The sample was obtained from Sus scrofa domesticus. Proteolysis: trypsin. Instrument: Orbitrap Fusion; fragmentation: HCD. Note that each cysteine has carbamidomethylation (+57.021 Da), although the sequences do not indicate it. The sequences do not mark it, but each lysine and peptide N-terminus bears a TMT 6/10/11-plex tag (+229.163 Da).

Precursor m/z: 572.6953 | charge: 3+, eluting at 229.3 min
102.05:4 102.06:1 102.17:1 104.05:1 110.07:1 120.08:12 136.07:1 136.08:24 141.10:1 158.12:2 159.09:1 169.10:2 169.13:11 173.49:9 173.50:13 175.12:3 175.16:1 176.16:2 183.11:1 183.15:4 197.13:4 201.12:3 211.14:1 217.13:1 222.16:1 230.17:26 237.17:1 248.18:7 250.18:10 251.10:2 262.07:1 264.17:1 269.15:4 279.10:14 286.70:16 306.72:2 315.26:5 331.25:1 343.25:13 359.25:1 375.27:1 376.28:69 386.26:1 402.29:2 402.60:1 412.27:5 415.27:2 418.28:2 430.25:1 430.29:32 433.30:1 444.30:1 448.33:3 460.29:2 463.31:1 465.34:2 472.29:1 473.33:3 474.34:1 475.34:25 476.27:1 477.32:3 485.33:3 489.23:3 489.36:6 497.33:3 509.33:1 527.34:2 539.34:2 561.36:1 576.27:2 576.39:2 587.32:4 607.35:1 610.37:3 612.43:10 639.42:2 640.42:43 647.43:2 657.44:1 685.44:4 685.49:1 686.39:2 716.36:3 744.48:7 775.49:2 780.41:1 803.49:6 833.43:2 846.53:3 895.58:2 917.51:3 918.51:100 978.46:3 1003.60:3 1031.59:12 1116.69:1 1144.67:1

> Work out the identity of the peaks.
376.28 (y1), 475.34 (y2), 286.70 (y3++), 343.25 (b1), 430.29 (b2), 527.34 (b3), 640.42 (b4), 803.49 (b5), 918.51 (b6), 1031.59 (b7), 1144.67 (b8), 359.25 (y1-NH3), 895.58 (y6-H2O), 412.27 (b2-H2O), 509.33 (b3-H2O), 315.26 (a1), 402.29 (a2), 612.43 (a4), 775.49 (a5), 1003.60 (a7), 1116.69 (a8), 169.13 (internal-PV-CO), 183.15 (internal-PI-CO), 197.13 (internal-PV), 211.14 (internal-PI), 251.10 (internal-YD-CO), 279.10 (internal-YD), 489.23 (internal-PIYD), 136.08 (immonium Y), 230.17 (intact tag)

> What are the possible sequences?
LSPIYDLIPVK
Certainty: 0.99
Alternative assignments: none

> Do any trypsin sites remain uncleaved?
Zero missed sites.

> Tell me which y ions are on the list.
y1, y2 and y3.

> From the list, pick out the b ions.
b1, b2, b3, b4, b5, b6, b7 and b8.